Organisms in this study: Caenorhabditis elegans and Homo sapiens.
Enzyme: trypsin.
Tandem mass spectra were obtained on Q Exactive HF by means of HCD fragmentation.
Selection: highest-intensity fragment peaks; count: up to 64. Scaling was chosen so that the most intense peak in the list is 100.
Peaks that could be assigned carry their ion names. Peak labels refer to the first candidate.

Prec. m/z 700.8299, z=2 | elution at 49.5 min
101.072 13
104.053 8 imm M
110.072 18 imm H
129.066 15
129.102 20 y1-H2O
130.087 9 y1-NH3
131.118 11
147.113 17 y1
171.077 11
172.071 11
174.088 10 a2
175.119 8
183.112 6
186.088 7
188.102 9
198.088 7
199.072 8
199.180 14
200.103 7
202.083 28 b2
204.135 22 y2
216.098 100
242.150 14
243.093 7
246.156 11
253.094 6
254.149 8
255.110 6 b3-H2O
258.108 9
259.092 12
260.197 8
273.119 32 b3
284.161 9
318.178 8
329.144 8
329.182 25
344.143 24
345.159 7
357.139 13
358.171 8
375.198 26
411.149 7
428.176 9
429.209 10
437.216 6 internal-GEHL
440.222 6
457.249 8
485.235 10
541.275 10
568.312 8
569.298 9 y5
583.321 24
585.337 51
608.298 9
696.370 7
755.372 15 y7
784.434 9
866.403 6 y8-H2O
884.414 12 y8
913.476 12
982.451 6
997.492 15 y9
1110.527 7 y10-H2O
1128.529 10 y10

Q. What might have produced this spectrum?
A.
- NSAMLEGEHLDGK, probability 99%

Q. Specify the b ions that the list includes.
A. b2 and b3.

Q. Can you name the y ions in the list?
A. y1, y2, y5, y7, y8, y9 and y10.

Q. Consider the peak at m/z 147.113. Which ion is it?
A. That peak, m/z 147.113, is y1: the last residue (K), charge 1+.

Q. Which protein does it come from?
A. Glucosidase II subunit alpha (aagr-3, Q20239, Caenorhabditis elegans), residues 848 to 860.